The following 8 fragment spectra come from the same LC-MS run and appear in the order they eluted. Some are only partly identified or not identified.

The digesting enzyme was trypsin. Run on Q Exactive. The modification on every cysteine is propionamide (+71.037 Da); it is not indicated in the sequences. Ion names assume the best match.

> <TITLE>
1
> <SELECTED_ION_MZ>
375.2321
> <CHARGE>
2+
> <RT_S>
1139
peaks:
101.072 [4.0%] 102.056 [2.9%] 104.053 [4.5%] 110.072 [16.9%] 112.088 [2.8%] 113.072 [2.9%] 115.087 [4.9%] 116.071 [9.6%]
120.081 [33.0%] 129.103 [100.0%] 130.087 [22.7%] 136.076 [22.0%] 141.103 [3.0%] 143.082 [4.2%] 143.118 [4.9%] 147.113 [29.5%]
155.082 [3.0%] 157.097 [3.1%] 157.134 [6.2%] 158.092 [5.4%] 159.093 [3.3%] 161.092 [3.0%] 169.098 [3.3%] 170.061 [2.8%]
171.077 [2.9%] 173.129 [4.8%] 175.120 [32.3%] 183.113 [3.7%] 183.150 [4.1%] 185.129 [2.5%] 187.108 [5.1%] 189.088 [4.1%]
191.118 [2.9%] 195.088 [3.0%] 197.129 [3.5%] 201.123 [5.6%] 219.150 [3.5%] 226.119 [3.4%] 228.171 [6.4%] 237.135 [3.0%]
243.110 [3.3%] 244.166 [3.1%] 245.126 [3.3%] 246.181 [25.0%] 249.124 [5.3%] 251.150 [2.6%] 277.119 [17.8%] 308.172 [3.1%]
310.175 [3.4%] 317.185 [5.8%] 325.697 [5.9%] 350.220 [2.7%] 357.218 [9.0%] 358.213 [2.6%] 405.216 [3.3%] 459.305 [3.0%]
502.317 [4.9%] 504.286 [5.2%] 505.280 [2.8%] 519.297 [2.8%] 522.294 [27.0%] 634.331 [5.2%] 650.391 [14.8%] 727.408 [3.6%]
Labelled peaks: 120.08 imm F | 129.10 a2 | 130.09 y1-NH3 | 147.11 y1 | 157.10 b2 | 173.13 internal SI-CO | 183.11 internal SI-H2O | 201.12 internal SI | 226.12 b3-H2O | 228.17 y2-H2O | 246.18 y2 | 317.19 y6-NH3^2 | 325.70 y6^2 | 357.22 b4 | 405.22 internal GSIF | 504.29 b5 | 650.39 y6
Match: VGSIFVK
Estimated confidence: 55%

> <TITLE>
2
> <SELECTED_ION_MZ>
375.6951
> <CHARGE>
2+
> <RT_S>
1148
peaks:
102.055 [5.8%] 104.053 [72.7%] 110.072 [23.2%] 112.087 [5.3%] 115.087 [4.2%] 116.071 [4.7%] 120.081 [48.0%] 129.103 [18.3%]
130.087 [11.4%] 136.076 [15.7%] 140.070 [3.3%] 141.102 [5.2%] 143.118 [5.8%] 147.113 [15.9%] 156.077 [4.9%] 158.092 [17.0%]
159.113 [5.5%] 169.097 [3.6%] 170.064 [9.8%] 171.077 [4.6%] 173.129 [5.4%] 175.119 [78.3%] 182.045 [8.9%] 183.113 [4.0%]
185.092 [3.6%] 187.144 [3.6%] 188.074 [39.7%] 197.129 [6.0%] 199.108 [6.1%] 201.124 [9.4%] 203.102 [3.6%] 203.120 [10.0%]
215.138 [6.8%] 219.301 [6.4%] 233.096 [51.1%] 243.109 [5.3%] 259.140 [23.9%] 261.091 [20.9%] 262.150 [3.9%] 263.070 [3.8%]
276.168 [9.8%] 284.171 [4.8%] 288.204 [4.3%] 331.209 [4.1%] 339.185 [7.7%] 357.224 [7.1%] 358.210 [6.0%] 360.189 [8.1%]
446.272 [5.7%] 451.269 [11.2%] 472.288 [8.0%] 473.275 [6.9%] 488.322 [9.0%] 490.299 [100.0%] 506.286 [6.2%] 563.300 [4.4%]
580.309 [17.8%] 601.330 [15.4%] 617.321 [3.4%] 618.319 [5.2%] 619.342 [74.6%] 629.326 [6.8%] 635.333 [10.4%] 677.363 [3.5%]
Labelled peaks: nothing assigned
Match: unknown

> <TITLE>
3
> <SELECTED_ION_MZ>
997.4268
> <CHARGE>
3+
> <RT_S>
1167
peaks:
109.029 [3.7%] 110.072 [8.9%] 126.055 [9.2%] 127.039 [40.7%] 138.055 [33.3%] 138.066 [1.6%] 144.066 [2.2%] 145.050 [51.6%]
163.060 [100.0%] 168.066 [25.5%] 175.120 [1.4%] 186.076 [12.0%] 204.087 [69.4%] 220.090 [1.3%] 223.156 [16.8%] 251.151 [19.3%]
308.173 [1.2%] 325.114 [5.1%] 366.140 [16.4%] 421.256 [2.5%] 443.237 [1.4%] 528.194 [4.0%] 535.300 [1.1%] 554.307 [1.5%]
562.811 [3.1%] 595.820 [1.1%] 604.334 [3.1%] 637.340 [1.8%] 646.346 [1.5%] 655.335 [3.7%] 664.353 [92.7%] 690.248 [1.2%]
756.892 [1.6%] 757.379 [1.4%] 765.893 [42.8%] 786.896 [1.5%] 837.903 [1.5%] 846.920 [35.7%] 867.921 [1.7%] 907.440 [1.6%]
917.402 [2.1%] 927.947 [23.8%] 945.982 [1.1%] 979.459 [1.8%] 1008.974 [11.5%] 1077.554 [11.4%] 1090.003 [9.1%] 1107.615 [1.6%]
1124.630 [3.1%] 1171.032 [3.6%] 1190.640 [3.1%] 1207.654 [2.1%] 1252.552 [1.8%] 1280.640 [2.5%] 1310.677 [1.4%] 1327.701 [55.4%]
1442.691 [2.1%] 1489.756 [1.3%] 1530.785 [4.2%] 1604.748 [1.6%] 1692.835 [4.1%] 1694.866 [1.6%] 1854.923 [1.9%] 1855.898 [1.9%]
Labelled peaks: nothing assigned
Match: not identified

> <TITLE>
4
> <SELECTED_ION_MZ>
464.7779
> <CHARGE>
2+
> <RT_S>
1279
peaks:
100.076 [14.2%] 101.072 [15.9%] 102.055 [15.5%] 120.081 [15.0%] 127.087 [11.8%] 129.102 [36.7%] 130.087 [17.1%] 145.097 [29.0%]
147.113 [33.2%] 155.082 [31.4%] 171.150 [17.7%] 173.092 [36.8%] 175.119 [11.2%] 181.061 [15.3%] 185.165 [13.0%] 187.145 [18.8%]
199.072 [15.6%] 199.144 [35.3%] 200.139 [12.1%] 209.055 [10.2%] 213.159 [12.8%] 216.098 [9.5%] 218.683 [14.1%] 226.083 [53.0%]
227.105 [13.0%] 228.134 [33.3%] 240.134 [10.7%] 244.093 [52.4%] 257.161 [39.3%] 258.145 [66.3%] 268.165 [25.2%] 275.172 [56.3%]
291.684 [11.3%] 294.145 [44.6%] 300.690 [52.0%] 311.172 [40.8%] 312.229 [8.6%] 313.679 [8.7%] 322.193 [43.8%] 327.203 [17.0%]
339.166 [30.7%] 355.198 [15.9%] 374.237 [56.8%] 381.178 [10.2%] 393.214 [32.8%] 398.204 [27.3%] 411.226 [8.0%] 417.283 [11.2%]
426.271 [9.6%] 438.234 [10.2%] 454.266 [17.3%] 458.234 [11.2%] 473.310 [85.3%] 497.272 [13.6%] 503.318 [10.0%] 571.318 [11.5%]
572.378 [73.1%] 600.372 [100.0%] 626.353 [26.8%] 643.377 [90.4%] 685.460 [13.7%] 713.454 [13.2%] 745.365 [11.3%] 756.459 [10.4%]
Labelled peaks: 101.07 imm Q | 102.06 a1 | 129.10 y1-H2O | 130.09 y1-NH3 | 147.11 y1 | 216.10 a2 | 226.08 b2-H2O | 244.09 b2 | 257.16 y2-H2O | 258.15 y2-NH3 | 275.17 y2 | 312.23 internal IVV | 327.20 internal NIV | 339.17 b3-H2O | 374.24 y3 | 426.27 internal NIVV | 438.23 b4-H2O | 473.31 y4 | 572.38 y5 | 685.46 y6
Match: ENIVVVQK
Estimated confidence: 98%

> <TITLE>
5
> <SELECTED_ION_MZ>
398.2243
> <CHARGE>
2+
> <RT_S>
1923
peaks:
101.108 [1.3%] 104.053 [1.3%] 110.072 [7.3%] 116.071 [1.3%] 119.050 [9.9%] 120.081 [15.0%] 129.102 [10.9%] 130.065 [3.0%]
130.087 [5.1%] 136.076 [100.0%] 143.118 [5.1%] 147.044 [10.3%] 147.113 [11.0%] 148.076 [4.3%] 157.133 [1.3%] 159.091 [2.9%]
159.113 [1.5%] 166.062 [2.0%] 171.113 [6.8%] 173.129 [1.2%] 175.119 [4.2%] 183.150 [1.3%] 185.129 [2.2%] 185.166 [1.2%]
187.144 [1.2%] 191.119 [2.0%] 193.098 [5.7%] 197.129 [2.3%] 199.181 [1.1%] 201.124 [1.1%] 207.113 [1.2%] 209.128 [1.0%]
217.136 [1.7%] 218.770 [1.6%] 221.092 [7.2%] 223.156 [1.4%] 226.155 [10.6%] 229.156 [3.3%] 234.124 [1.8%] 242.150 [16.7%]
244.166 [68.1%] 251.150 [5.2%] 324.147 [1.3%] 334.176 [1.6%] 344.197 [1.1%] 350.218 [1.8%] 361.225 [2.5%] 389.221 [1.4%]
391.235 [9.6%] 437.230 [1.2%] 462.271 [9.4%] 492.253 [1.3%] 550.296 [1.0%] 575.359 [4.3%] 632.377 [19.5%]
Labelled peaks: nothing assigned
Match: none found

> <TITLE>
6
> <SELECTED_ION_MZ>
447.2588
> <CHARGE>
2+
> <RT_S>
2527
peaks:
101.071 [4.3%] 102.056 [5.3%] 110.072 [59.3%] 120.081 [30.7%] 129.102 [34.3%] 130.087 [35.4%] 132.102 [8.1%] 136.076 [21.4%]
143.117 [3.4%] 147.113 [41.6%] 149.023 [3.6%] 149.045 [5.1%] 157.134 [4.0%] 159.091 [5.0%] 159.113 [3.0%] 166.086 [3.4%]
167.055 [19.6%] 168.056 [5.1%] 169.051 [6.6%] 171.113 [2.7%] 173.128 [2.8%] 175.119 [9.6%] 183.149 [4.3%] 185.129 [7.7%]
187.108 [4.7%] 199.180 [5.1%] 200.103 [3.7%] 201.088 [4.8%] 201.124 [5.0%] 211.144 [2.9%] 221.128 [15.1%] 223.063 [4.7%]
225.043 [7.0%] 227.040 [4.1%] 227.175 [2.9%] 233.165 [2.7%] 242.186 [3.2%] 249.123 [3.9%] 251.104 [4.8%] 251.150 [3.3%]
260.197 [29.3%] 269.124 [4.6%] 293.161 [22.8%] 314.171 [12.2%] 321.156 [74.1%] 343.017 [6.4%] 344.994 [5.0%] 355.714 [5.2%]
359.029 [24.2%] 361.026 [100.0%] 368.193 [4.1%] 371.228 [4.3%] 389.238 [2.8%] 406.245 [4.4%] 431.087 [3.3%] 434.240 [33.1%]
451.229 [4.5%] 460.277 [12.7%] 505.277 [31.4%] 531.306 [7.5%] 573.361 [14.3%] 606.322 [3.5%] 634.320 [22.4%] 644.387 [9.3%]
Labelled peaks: nothing assigned
Match: no reliable match

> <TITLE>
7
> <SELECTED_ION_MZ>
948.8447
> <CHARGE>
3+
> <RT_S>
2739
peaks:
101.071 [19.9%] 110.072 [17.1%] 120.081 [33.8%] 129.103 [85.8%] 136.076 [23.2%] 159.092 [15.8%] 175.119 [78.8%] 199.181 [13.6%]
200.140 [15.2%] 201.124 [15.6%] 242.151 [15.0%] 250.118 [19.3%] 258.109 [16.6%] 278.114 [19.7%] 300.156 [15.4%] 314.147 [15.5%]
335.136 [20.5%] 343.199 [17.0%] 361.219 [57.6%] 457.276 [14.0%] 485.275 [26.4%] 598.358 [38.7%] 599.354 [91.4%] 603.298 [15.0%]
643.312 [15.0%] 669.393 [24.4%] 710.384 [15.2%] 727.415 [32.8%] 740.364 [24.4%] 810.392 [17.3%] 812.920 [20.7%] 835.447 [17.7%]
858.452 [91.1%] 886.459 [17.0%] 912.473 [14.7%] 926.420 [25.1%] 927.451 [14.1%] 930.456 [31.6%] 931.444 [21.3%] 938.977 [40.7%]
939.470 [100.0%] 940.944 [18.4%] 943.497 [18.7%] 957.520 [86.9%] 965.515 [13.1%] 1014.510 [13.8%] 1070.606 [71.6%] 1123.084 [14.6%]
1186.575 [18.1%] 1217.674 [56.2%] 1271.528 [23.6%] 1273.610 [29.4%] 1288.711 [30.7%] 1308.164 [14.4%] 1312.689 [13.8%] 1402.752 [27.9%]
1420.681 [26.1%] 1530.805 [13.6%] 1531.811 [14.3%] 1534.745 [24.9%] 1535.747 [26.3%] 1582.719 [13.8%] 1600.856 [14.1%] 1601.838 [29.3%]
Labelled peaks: 101.07 imm Q | 120.08 imm F | 175.12 y1 | 258.11 internal DAA | 343.20 b3 | 457.28 a5 | 485.28 b5 | 598.36 b6 | 599.35 y5 | 669.39 b7 | 710.38 y6-NH3 | 727.42 y6 | 912.47 b10
Match: KVDAAIAAGDKEAAQTAFLVM[+15.9949]QPLVDR
Estimated confidence: 90%

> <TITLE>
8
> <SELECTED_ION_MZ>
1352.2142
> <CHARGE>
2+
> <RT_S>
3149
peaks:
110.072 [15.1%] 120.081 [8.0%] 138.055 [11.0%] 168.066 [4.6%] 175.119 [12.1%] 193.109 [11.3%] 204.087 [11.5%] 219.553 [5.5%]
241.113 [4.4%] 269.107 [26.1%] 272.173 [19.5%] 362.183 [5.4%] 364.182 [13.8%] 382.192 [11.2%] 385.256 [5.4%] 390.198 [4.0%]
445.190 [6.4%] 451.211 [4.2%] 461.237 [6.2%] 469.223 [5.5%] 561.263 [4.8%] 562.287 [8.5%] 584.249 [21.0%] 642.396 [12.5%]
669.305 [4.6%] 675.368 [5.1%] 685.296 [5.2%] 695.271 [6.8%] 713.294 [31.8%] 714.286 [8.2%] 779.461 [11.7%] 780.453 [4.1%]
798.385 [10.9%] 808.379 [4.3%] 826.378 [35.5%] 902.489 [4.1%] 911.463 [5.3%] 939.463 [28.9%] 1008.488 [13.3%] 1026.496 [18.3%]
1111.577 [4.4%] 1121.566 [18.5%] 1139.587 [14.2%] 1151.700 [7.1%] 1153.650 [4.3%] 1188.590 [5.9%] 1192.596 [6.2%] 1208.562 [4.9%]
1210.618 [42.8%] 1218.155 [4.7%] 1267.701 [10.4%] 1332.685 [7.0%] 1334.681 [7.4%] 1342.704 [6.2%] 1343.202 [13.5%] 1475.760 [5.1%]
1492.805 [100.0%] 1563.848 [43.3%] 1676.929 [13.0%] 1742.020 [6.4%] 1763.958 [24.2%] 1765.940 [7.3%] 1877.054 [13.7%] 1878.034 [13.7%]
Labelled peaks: 110.07 imm H | 120.08 imm F | 175.12 y1 | 241.11 a2 | 269.11 b2 | 272.17 y2 | 364.18 b3-H2O | 382.19 b3 | 385.26 y3 | 451.21 b4-H2O | 469.22 b4 | 584.25 b5 | 642.40 y6 | 685.30 a6 | 713.29 b6 | 779.46 y7 | 798.39 a7 | 826.38 b7 | 911.46 a8 | 939.46 b8 | 1008.49 b9-H2O | 1026.50 b9 | 1121.57 b10-H2O | 1139.59 b10 | 1153.65 y10 | 1192.60 b11-H2O | 1210.62 b11 | 1267.70 y12 | 1342.70 precursor-H2O^2 | 1343.20 precursor-NH3^2 | 1492.81 y14 | 1563.85 y15 | 1676.93 y16 | 1763.96 y17 | 1877.05 y18
Match: HMLSDEILSLAPQGGFNLHGSLLPR isolated at M+1
Estimated confidence: 90%